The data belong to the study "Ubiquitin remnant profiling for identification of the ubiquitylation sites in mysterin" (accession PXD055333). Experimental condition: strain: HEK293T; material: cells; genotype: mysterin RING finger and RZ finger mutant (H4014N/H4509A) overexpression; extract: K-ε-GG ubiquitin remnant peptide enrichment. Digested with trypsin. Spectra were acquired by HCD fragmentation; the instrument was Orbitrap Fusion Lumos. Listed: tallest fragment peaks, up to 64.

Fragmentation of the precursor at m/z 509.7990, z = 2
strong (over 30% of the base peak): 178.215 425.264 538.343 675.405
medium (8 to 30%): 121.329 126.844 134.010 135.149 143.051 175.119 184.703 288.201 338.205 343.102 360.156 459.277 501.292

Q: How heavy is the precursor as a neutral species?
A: The value is 1017.583 Da, the product of (m/z − 1.00728) and 2.

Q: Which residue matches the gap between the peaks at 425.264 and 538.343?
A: Difference 113.079, in line with leucine or isoleucine (L/I) (residue mass 113.084).

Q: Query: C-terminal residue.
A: Arginine [R].

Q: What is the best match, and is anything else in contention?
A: TK(gg)HLHLR (high)

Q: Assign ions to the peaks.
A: 675.405 = y(5), 425.264 = y(3), 538.343 = y(4), 175.119 = y(1), 338.205 = y(5)(2+), 459.277 = y(6)(2+), 501.292 = p-17(2+), 288.201 = y(2)

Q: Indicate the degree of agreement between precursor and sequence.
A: Using the theoretical m/z of 509.7989, one obtains an error of +0.2 ppm.

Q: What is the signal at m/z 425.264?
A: m/z 425.264 represents y(3), namely the last 3 residues (HLR), charge 1+.